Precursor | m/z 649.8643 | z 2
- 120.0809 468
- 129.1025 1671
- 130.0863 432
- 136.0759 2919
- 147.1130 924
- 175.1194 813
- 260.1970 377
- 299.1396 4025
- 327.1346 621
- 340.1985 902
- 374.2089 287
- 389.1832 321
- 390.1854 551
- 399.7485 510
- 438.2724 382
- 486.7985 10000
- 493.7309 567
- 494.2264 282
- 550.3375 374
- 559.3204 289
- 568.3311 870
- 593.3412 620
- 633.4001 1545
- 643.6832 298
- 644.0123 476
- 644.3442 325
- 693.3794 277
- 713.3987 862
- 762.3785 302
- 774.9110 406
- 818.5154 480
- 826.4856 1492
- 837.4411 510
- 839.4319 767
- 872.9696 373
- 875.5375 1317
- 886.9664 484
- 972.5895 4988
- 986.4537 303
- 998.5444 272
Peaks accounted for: [(147.1130, "y1 +K"), (260.1970, "y2 +I"), (633.4001, "y5 +PIY"), (818.5154, "y7 +GK"), (875.5375, "y8 +G"), (438.2724, "y8++"), (972.5895, "y9 +P"), (486.7985, "y9++"), (568.3311, "y10++ +Y"), (327.1346, "b2 +YY"), (129.1025, "y1-H2O"), (130.0863, "y1-NH3"), (299.1396, "a2"), (340.1985, "PGGK internal"), (374.2089, "PIY internal"), (550.3375, "PGGKPI internal"), (136.0759, "imm(Y)")]
Assignment: YYPGGKPIYIK
Posterior probability: 99%
Error: +5.4 ppm | Explained intensity: 74% | Organism: Methanococcus maripaludis | Observed mass: 1297.714 Da | Residues the ladder does not order: G5-K6, P7-Y9

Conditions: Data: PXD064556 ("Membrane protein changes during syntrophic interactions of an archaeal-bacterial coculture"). Species listed for the study: Nitratidesulfovibrio vulgaris str. Hildenborough and Methanococcus maripaludis S2. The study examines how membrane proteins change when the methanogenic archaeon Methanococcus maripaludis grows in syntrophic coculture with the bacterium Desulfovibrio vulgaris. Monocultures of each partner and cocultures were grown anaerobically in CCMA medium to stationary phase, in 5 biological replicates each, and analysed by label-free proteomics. Experimental condition: treatment: monoculture; material: whole cells; medium: CCMA medium, anaerobic, 37 °C; time: stationary phase. Proteins were digested with trypsin. Mass spectrometer: Orbitrap Exploris 480. Fragmentation method: HCD.